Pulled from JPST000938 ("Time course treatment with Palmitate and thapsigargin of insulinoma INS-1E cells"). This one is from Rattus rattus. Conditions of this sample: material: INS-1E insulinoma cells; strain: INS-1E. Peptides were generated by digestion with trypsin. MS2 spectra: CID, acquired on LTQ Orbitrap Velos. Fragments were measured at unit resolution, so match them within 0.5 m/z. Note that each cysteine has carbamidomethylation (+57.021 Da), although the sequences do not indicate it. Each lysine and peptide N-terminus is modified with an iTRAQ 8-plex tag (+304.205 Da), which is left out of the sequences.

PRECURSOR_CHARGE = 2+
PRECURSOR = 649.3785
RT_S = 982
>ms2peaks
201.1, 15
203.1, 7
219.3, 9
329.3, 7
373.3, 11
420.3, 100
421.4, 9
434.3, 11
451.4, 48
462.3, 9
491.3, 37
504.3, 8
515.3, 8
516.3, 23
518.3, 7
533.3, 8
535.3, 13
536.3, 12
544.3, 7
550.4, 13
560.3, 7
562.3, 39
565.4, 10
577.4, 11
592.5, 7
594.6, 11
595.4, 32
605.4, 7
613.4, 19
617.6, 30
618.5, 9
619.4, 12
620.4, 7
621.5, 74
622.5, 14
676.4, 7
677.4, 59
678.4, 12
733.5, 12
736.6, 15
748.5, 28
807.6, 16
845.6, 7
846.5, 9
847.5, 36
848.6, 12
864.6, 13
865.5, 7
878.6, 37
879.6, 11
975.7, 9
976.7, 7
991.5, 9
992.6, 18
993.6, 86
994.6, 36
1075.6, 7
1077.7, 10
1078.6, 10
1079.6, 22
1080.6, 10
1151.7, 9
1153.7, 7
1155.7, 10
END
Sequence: DAADAVK - high
Molecular formula: C42[13C]14H96N14[15N]2O18; Theoretical neutral mass: 1296.7499 Da; Protein match: Calcium/calmodulin-dependent protein kinase type IV (Camk4, P13234); Location: 136-142; Observed mass: 1296.742 Da; Order not shown by the fragments: none
Peak annotations:
420.3  b1
421.4  b1 13C
434.3  y1-NH3
451.4  y1
491.3  b2
533.3  y2-NH3
544.3  b3-H2O
550.4  y2
562.3  b3
621.5  y3
622.5  y3 13C
677.4  b4
678.4  b4 13C
736.6  y4
748.5  b5
807.6  y5
847.5  b6
848.6  b6 13C
878.6  y6
879.6  y6 13C